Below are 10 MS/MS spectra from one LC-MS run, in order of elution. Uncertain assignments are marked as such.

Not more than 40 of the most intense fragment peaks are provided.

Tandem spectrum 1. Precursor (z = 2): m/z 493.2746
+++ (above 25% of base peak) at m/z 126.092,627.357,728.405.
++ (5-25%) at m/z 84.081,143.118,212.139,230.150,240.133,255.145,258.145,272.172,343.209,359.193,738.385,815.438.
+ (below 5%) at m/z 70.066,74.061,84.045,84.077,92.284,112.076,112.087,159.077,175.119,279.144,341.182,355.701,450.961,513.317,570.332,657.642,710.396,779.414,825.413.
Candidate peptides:
1. SGLTQIPNR (0.40)
2. SGLTQINPR (0.15)
The order of two neighbouring residues is in doubt.
Peak annotations (first sequence): 728.405 -> y6 | 627.357 -> y5 | 258.145 -> b3 | 230.150 -> a3 | 359.193 -> b4 | 240.133 -> b3-H2O | 341.182 -> b4-H2O | 175.119 -> y1 | 355.701 -> y6-H2O++ | 84.045 -> Imm-Q-NH3 | 70.066 -> Imm-P | 710.396 -> y6-H2O | 74.061 -> Imm-T | 112.087 -> Imm-R-NH3

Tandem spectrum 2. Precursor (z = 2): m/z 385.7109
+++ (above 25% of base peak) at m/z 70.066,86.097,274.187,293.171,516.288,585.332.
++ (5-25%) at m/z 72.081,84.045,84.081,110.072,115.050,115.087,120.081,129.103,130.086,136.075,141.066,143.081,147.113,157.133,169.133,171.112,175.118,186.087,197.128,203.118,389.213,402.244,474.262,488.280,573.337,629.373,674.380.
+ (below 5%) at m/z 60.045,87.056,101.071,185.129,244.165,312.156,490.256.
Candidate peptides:
1. GGAPVDVR (0.95)
Calculated monoisotopic mass: 769.4083 Da | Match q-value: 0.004 | Residues the ladder does not order: none
Peak annotations: 70.066 -> Imm-P | 293.171 -> y5++ | 274.187 -> y2 | 585.332 -> y5 | 175.118 -> y1 | 169.133 -> PV-CO internal | 389.213 -> y3 | 72.081 -> Imm-V | 186.087 -> b3 | 488.280 -> y4 | 197.128 -> PV internal | 115.050 -> b2 | 87.056 -> a2 | 312.156 -> PVD internal

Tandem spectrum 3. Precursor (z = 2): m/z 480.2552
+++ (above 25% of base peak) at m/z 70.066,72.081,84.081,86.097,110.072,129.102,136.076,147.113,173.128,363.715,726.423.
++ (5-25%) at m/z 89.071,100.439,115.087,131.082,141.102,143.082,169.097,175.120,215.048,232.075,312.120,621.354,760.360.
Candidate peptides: unknown

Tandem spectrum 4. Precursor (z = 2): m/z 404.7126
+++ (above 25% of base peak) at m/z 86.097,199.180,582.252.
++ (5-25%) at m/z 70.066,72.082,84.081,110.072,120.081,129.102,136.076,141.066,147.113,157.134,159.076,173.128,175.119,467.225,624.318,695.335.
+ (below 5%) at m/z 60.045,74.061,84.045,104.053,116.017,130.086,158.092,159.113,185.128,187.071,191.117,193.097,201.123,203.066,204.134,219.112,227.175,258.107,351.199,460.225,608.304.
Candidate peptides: no peptide assigned

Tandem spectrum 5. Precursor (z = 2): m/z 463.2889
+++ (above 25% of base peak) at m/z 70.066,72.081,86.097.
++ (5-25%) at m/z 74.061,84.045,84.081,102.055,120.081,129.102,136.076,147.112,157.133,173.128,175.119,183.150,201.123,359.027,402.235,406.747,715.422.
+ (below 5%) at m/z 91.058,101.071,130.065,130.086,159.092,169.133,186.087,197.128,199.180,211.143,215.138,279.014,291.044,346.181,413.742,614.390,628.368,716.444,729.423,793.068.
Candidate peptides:
1. IPTVLPASK (0.75)
Peak annotations: 86.097 -> Imm-L/I | 70.066 -> Imm-P | 72.081 -> Imm-V | 406.747 -> y8++ | 129.102 -> y1-H2O | 147.112 -> y1 | 402.235 -> y4 | 84.081 -> Imm-K-NH3 | 183.150 -> a2 | 74.061 -> Imm-T | 173.128 -> TV-CO internal | 715.422 -> y7 | 201.123 -> TV internal | 130.086 -> y1-NH3 | 614.390 -> y6 | 211.143 -> b2

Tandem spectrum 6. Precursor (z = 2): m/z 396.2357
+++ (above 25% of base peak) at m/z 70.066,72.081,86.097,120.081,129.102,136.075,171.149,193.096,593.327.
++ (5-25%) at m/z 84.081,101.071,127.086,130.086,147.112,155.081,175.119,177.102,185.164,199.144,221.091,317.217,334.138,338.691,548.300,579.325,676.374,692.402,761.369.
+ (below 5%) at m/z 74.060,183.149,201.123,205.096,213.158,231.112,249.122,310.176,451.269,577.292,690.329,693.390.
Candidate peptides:
1. VVFEGLK (0.65)
Peak annotations: 72.081 -> Imm-V | 86.097 -> Imm-L/I | 120.081 -> Imm-F | 171.149 -> a2 | 129.102 -> y1-H2O | 593.327 -> y5 | 84.081 -> Imm-K-NH3 | 147.112 -> y1 | 199.144 -> b2 | 692.402 -> y6 | 317.217 -> y3 | 334.138 -> FEG internal | 130.086 -> y1-NH3

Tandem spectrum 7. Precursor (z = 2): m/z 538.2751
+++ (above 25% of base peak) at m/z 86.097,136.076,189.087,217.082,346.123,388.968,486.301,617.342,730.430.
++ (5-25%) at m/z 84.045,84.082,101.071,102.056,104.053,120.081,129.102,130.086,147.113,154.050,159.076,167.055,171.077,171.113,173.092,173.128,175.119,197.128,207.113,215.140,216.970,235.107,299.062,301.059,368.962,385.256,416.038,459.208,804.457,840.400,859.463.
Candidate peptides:
1. SEELMTPLR (0.95)
Calculated monoisotopic mass: 1074.5379 Da | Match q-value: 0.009 | Residues the ladder does not order: S1-E2, P7-L8
Peak annotations: 86.097 -> Imm-L/I | 217.082 -> b2 | 189.087 -> a2 | 617.342 -> y5 | 346.123 -> b3 | 486.301 -> y4 | 730.430 -> y6 | 175.119 -> y1 | 385.256 -> y3 | 859.463 -> y7 | 102.056 -> Imm-E | 84.045 -> Imm-E-H2O | 104.053 -> Imm-M | 459.208 -> b4

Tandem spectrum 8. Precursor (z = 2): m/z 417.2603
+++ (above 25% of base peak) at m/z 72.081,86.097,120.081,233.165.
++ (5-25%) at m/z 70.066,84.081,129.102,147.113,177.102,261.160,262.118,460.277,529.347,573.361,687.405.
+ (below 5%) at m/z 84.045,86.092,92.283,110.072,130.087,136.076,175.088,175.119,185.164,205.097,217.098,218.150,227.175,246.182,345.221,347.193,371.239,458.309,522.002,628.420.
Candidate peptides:
1. FIILEAK (0.85)
Calculated monoisotopic mass: 832.5058 Da | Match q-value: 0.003 | Residues the ladder does not order: F1-I2
Peak annotations: 120.081 -> Imm-F | 86.097 -> Imm-L/I | 233.165 -> a2 | 573.361 -> y5 | 129.102 -> y1-H2O | 147.113 -> y1 | 460.277 -> y4 | 687.405 -> b6 | 84.081 -> Imm-K-NH3 | 261.160 -> b2 | 130.087 -> y1-NH3 | 218.150 -> y2 | 347.193 -> y3 | 227.175 -> II internal | 84.045 -> Imm-E-H2O

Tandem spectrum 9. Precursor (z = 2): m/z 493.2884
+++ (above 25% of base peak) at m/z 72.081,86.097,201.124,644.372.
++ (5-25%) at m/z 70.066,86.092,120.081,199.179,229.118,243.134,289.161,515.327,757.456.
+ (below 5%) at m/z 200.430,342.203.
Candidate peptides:
1. DIIEILNR (0.85)
Calculated monoisotopic mass: 984.5604 Da | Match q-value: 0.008 | Residues the ladder does not order: D1-I2, N7-R8
Peak annotations: 86.097 -> Imm-L/I | 201.124 -> a2 | 644.372 -> y5 | 229.118 -> b2 | 757.456 -> y6 | 515.327 -> y4 | 243.134 -> IE internal | 289.161 -> y2 | 342.203 -> b3

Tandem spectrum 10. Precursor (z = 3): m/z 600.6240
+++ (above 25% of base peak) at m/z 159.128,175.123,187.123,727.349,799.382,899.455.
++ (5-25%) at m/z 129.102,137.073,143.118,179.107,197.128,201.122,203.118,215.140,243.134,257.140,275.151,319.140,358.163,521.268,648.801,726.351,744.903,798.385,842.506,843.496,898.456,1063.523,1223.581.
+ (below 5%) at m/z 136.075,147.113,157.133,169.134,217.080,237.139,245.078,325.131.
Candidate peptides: no reliable match

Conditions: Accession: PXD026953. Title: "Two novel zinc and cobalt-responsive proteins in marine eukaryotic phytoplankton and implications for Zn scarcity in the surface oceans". Log-phase biomass pooled from duplicate cultures; SDS/HEPES lysis, DTT/iodoacetamide, magnetic bead (SP3-like) cleanup, overnight trypsin digestion; reverse-phase LC-MS/MS on a Q Exactive, technical triplicate injections, spectral counting. The sample: organism: Thalassiosira pseudonana; strain: CCMP1335; material: whole cells; treatment: zinc added (no cobalt); time: log phase; medium: EDTA-buffered trace metal seawater medium. Digestion was done with trypsin. The experiment used Q Exactive as its mass spectrometer.